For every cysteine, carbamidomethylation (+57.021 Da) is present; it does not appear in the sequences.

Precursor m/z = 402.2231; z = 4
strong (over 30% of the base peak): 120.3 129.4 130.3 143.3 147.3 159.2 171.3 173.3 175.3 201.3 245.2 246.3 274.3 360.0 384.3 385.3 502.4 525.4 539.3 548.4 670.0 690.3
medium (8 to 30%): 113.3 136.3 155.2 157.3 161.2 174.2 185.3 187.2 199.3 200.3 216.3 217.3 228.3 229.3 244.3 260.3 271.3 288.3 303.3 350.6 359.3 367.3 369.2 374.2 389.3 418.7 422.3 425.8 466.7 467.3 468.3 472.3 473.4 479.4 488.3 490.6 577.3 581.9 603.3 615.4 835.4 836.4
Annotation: a2+ = 143.3; y1+ = 147.3; imm W = 159.2; b2+ = 171.3; y2-H2O+ = 228.3; y2+ = 246.3; y3+ = 359.3; y4-NH3+ or y12+++ = 479.4; y9++ = 548.4; y11++ = 670.0; y7+ = 836.4
Potential peptides:
* VAPGWCVSRPHLVK [99%]
PTMs: only the fixed ones
Calculated monoisotopic mass: 1604.8610 Da
Mass error: +1.5 ppm
Intensity explained: 21%
Bonds covered: 7 of 13
Neutral mass: 1604.863 Da
Order not shown by the fragments: V1-A2, G4-W5, C6-V7, S8-H11

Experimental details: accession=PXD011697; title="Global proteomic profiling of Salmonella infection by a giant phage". This one is from Salmonella phage SPN3US. Conditions of this sample: material: cells; medium: M9CA medium with glucose. Digestion protease: trypsin. Instrument = Orbitrap Fusion Lumos. Fragment masses are of low resolution, good to about 0.5 m/z.